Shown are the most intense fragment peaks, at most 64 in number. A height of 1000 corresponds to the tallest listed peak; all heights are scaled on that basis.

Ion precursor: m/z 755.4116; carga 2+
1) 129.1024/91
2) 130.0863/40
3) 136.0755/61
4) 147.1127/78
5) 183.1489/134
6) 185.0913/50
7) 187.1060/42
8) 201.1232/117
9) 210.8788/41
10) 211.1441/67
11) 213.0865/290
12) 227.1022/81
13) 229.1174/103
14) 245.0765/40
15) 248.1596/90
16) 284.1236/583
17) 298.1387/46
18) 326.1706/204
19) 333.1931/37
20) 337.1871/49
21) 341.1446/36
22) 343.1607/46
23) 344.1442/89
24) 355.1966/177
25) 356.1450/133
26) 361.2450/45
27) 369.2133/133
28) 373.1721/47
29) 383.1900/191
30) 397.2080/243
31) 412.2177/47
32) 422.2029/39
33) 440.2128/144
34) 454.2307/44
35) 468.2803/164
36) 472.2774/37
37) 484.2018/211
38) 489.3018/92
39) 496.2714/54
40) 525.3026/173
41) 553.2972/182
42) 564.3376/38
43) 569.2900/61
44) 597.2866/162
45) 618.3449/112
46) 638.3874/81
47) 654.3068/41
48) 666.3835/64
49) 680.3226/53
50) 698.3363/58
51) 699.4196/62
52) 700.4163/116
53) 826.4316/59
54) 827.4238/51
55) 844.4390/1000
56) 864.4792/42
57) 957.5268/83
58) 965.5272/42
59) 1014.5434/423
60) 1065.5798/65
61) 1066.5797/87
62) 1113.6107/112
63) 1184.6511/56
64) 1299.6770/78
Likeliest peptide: LPDAVGIPEEQLTK
Est. probability: 0.99
PTMs: none; Chemical formula: C67H112N16O23; Calculated mass: 1508.8086 Da; Mass error: +0.0 ppm; Explained intensity: 78%; Backbone bonds with an ion: 11 of 13; Measured neutral mass: 1508.809 Da; Stretches of unproven order: L1-P2, P8-E9
Fragment annotation:
| m/z | ion |
|---|---|
| 147.1127 | y1 |
| 248.1596 | y2 |
| 361.2450 | y3 |
| 489.3018 | y4 |
| 618.3449 | y5 |
| 844.4390 | y7 |
| 957.5268 | y8 |
| 1014.5434 | y9 |
| 1113.6107 | y10 |
| 1184.6511 | y11 |
| 1299.6770 | y12 |
| 211.1441 | b2 |
| 326.1706 | b3 |
| 397.2080 | b4 |
| 496.2714 | b5 |
| 553.2972 | b6 |
| 666.3835 | b7 |
| 129.1024 | y1-H2O |
| 130.0863 | y1-NH3 |
| 472.2774 | y4-NH3 |
| 826.4316 | y7-H2O |
| 183.1489 | a2 |
| 369.2133 | a4 |
| 468.2803 | a5 |
| 525.3026 | a6 |
| 638.3874 | a7 |
| 185.0913 | internal PD-CO |
| 213.0865 | internal PD |
| 227.1022 | internal PE |
| 284.1236 | internal PDA |
| 343.1607 | internal DAVG |
| 356.1450 | internal PEE |
| 383.1900 | internal PDAV |
| 440.2128 | internal PDAVG |
| 484.2018 | internal PEEQ |
| 597.2866 | internal PEEQL |
| 698.3363 | internal PEEQLT |
| 827.4238 | y7-H2O iso1 |

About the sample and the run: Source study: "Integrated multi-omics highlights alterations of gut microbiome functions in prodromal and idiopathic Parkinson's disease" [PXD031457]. Sample conditions: organism: human gut metagenome; material: feces. The protease here was trypsin. Instrument | Q Exactive HF.